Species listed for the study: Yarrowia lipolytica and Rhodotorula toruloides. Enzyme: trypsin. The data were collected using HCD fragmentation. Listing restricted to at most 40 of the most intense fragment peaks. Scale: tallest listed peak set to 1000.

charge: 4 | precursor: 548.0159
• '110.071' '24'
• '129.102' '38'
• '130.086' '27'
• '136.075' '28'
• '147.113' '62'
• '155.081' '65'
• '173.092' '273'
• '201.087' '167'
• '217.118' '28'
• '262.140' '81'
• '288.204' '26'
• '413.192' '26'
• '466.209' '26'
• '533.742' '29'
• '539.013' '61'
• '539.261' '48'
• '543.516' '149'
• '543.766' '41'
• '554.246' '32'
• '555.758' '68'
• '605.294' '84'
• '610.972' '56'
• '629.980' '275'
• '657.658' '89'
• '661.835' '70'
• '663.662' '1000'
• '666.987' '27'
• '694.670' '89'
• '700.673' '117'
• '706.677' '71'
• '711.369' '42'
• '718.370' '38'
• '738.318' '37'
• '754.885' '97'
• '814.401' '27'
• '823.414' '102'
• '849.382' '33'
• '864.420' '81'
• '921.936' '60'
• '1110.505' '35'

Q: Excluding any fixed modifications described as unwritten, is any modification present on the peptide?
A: The answer is no.

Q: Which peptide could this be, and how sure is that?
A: AETGGQHSVIVGIDRDYEDK (confident, 99%)

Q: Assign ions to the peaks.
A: immonium H at 110.071, y1-H2O at 129.102, y1-NH3 at 130.086, immonium Y at 136.075, y1 at 147.113, a2 at 173.092, b2 at 201.087, y2 at 262.140, y6++ at 413.192, p-H2O++++ at 543.516, p-NH3++++ at 543.766, y4 at 554.246, y9++ at 555.758, y10++ at 605.294, y16+++ at 610.972, y17+++ at 629.980, y11++ at 661.835, y18+++ at 663.662, y19+++ at 706.677, y12++ at 711.369, y13++ at 754.885, y14-H2O++ at 814.401, y14++ at 823.414, b9-H2O at 849.382, y9 at 1110.505

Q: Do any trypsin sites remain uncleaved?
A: 1 left uncut: after R15.

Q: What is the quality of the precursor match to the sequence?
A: Calculation gives m/z 548.0172, hence an error of -2.3 ppm.